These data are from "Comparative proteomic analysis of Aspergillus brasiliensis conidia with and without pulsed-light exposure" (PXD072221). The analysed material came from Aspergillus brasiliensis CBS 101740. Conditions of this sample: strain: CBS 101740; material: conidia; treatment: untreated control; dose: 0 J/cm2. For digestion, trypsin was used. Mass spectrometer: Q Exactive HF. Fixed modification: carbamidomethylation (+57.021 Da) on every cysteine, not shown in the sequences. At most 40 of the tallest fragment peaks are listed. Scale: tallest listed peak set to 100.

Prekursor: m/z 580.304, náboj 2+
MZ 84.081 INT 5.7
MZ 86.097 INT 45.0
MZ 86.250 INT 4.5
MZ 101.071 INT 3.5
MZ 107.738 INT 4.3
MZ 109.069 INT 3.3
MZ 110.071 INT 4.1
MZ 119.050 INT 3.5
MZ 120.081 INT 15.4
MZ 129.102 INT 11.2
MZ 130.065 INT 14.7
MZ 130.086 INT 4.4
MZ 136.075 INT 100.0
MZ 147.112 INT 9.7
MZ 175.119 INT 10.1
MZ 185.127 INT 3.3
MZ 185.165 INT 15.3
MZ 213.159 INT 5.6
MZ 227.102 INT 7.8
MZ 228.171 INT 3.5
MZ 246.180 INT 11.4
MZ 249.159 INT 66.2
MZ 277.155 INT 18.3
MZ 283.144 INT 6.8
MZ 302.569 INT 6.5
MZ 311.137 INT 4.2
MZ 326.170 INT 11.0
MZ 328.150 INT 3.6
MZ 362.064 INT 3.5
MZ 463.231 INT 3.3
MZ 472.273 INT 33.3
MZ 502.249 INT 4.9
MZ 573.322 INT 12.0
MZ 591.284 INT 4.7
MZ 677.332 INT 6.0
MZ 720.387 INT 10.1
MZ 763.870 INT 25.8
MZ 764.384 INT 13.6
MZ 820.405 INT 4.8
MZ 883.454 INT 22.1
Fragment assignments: y1 +K = 147.112 | y2 +V = 246.180 | y4 +PE = 472.273 | y5 +T = 573.322 | y6 +F = 720.387 | y7 +Y = 883.454 | b2 +YL = 277.155 | y1-H2O = 129.102 | y1-NH3 = 130.086 | y2-H2O = 228.171 | a2 = 249.159 | int(PE) = 227.102 | int(YF-CO) = 283.144 | int(YF) = 311.137 | int(PEV) = 326.170 | int(TPE) = 328.150 | immonium K-NH3 = 84.081 | immonium L/I = 86.097 | immonium F = 120.081 | immonium Y = 136.075
Putative peptide: YLYFTPEVK (almost certain)
Elemental formula: C58H82N10O15; Matched intensity: 73%; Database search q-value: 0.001; Protein: Uncharacterized protein (ASPBRDRAFT_341015, A0A1L9U753); Location: 1681-1689; Taxon: Aspergillus brasiliensis; Precursor neutral mass: 1158.593 Da